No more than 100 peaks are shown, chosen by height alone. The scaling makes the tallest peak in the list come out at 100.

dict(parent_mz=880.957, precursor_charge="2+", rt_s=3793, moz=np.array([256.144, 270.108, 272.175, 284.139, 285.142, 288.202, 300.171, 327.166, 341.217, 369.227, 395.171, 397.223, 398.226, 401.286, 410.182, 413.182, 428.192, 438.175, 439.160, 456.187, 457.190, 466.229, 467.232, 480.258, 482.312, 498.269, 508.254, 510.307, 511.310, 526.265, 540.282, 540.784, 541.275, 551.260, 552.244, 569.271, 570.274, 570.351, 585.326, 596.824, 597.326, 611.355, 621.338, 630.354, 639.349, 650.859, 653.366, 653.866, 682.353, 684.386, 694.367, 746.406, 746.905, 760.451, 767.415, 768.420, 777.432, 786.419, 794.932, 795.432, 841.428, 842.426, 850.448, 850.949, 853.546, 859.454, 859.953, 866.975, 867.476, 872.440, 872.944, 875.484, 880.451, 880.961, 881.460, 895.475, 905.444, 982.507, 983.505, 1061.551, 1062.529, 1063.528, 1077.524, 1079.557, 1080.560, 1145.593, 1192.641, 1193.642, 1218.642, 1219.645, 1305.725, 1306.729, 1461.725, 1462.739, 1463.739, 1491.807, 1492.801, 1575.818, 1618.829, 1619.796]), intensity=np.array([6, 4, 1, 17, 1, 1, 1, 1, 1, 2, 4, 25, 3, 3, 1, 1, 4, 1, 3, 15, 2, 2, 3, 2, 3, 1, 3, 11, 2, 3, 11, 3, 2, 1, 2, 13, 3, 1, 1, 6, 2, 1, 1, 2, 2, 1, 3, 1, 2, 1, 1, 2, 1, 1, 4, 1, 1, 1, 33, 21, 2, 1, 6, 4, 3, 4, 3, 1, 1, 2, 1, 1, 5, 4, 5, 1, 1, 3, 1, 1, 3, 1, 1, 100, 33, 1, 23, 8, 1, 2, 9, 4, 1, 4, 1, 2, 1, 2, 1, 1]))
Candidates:
1. [+43.0058]-EPWLLPSQHNDIIR: 0.99
Modified residues: carbamylation on the N-terminus | Share of listed intensity explained: 82% | Bond coverage: 11 of 13 | Species: Homo sapiens | Precursor neutral mass: 1759.899 Da
Ions assigned: 256.14 (internal-PW-CO), 270.11 (b2), 272.18 (internal-WL-CO), 284.14 (internal-PW), 285.14 (internal-PW isotope), 288.20 (y2), 300.17 (internal-WL), 397.22 (internal-PWL), 398.23 (internal-PWL isotope), 401.29 (y3), 428.19 (a3), 438.18 (b3-H2O), 456.19 (b3), 457.19 (b3 isotope), 510.31 (internal-PWLL), 511.31 (internal-PWLL isotope), 540.28 (y9 2+), 540.78 (y9 2+ isotope), 541.28 (a4), 551.26 (b4-H2O), 569.27 (b4), 570.27 (b4 isotope), 596.82 (y10 2+), 597.33 (y10 2+ isotope), 630.35 (y5), 653.37 (y11 2+), 653.87 (y11 2+ isotope), 682.35 (b5), 746.41 (y12 2+), 746.91 (y12 2+ isotope), 767.42 (y6), 768.42 (y6 isotope), 786.42 (y13-NH3 2+), 794.93 (y13 2+), 795.43 (y13 2+ isotope), 872.44 (p-NH3 2+), 872.94 (p-NH3 2+ isotope), 880.96 (p 2+), 881.46 (p 2+ isotope), 895.48 (y7), 982.51 (y8), 983.51 (y8 isotope), 1061.55 (y9-H2O), 1062.53 (y9-NH3), 1063.53 (y9-NH3 isotope), 1079.56 (y9), 1080.56 (y9 isotope), 1192.64 (y10), 1193.64 (y10 isotope), 1305.73 (y11), 1306.73 (y11 isotope), 1491.81 (y12), 1492.80 (y12 isotope)

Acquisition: The sample originates from Homo sapiens. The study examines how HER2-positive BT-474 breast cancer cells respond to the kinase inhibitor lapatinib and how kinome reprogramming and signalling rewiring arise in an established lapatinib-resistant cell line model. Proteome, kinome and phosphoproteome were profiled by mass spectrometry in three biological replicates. Experimental condition: strain: BT-474; material: cultured breast cancer cells; extract: full proteome, hydrophilic strong anion exchange fractionation; fraction: 11. Digestion enzyme: trypsin. Ions fragmented via HCD.